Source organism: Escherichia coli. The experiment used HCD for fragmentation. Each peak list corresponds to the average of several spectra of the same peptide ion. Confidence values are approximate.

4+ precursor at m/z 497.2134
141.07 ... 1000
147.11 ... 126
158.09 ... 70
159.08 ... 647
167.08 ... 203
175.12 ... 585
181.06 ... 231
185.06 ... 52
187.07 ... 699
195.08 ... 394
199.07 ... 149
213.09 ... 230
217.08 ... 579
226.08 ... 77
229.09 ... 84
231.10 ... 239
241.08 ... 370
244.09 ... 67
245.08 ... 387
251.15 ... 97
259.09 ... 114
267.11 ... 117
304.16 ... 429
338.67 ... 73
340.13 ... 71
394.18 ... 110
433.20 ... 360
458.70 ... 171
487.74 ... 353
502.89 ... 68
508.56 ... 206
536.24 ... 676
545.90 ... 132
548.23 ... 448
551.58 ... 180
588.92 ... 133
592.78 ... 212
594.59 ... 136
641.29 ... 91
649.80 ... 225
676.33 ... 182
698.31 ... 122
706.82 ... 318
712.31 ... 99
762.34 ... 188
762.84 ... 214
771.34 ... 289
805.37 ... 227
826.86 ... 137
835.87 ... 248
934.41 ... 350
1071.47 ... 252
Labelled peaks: 158.09 y1-NH3; 159.08 a2; 175.12 y1; 187.07 b2; 217.08 int DE-CO; 226.08 int EN-H2O; 229.09 int NN; 231.10 int EE-CO; 241.08 int EE-H2O; 244.09 int EN; 245.08 int DE; 251.15 int LH; 259.09 int EE; 267.11 int HE; 304.16 y2; 338.67 y5++; 394.18 y6-H2O++; 433.20 y3; 458.70 y7-H2O++; 536.24 y8++; 548.23 y4; 592.78 y9++; 641.29 y10-NH3++; 649.80 y10++; 676.33 y5; 698.31 y11-NH3++; 706.82 y11++; 762.34 y12-H2O++; 762.84 y12-NH3++; 771.34 y12++; 805.37 y6; 826.86 y13-H2O++; 835.87 y13++; 934.41 y7; 1071.47 y8
First choice: ADEEENNLHEEKDEER [99%]
Elemental formula: C78H120N24O37
Theoretical neutral mass: 1984.8246 Da
Matched intensity: 72%
Backbone bonds with an ion: 14 of 15
Protein match: Formate dehydrogenase-O iron-sulfur subunit (fdoH, P0AAJ5)
Location: 284-299